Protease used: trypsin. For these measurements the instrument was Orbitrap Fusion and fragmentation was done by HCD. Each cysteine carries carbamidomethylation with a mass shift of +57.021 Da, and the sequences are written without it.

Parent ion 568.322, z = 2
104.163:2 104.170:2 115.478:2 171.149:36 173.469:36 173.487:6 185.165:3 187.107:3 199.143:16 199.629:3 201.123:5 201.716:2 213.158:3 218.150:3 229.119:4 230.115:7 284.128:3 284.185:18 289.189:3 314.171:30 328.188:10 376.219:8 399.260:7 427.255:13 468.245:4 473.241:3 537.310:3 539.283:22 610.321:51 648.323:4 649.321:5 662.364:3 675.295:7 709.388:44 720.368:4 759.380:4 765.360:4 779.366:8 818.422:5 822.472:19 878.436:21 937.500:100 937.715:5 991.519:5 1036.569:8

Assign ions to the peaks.
171.15	a(2)
185.17	int LV-CO
199.14	b(2)
201.12	y(2)-NH3
213.16	int LV
218.15	y(2)
229.12	int DL
230.12	int SAA
289.19	y(3)
314.17	b(3)
328.19	int VDL
376.22	y(4)
399.26	a(4)
427.26	b(4)
539.28	y(5)
610.32	y(6)
709.39	y(7)
822.47	y(8)
937.50	y(9)
1036.57	y(10)

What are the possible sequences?
VVDLVAYSAAK (near certain)

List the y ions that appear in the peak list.
y2, y3, y4, y5, y6, y7, y8, y9 and y10.

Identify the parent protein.
Glyceraldehyde-3-phosphate dehydrogenase (SJAG_00027, B6JUV6), residues 324 to 334.

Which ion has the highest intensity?
For m/z 937.500, the assignment is y(9): the last 9 residues (DLVAYSAAK), charge 1+.